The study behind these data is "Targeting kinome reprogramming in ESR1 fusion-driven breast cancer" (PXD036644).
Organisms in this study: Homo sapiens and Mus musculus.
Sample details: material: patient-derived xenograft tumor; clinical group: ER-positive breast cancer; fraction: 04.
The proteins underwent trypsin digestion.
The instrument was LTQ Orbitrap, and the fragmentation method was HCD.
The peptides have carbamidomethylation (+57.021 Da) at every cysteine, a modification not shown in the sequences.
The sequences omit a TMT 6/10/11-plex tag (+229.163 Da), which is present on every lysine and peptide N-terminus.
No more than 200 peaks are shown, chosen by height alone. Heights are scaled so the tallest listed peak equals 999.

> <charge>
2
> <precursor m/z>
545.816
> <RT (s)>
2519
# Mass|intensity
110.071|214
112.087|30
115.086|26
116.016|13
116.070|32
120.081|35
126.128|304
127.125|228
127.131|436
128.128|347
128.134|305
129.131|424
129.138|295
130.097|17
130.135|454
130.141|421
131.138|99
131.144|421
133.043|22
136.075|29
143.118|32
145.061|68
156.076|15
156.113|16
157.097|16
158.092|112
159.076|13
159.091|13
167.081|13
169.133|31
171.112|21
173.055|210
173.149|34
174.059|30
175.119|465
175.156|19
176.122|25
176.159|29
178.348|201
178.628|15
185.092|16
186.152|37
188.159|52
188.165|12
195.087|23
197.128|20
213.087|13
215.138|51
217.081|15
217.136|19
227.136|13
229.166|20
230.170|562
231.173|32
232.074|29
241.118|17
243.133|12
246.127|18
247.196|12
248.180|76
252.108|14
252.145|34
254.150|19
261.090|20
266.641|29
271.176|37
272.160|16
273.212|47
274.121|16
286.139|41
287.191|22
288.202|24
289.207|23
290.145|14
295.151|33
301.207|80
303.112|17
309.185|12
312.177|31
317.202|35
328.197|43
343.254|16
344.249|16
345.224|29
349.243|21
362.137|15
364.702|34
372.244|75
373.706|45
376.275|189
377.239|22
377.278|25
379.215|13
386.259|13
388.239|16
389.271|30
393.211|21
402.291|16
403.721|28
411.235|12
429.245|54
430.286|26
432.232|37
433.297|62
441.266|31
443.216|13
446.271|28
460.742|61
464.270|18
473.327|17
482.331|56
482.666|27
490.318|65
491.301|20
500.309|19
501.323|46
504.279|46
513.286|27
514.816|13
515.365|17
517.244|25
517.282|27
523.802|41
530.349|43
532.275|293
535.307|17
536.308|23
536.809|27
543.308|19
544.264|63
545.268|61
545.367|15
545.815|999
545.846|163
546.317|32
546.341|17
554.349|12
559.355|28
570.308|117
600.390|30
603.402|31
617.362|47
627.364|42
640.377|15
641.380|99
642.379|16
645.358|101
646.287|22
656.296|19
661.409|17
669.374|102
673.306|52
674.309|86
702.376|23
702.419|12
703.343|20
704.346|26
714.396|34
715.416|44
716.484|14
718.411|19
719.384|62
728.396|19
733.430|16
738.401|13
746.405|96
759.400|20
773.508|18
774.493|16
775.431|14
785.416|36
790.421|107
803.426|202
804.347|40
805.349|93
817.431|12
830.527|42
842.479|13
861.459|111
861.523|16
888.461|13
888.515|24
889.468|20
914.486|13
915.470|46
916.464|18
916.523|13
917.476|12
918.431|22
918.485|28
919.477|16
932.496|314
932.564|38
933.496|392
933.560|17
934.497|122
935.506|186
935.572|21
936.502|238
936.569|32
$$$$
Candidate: AACITGLR
Reliability: very strong
Modifications: only the fixed ones; Elemental formula: C43[13C]4H84N13[15N]O13S; Cleavages seen: 7 of 7; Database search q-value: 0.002; Protein match: ATP-dependent RNA helicase A (DHX9, Q08211); Residues: 1097-1104; Taxon: Homo sapiens; Cleavage: one end was not made by the enzyme; Order taken from the database: none
Identified fragments:
* 175.12 = y1
* 288.20 = y2
* 345.22 = y3
* 446.27 = y4
* 559.36 = y5
* 719.38 = y6
* 790.42 = y7
* 301.21 = b1
* 372.24 = b2
* 532.28 = b3
* 645.36 = b4
* 746.41 = b5
* 803.43 = b6
* 158.09 = y1-NH3
* 271.18 = y2-NH3
* 328.20 = y3-NH3
* 429.25 = y4-NH3
* 728.40 = b5-H2O
* 785.42 = b6-H2O
* 273.21 = a1
* 344.25 = a2
* 504.28 = a3
* 617.36 = a4
* 718.41 = a5
* 775.43 = a6
* 536.81 = parent-H2O++
* 545.82 = parent++
* 254.15 = internal ITG-H2O
* 272.16 = internal ITG
* 112.09 = Imm-R-NH3
* 133.04 = Imm-C(cam)
* 230.17 = whole tag
* 126.13 = reporter
* 127.13 = reporter
* 127.13 = reporter
* 128.13 = reporter
* 128.13 = reporter
* 129.13 = reporter
* 129.14 = reporter
* 130.14 = reporter
* 130.14 = reporter
* 131.14 = reporter
* 131.14 = reporter
* 176.12 = y1 M+1
* 231.17 = whole tag M+1
* 546.32 = parent++ M+1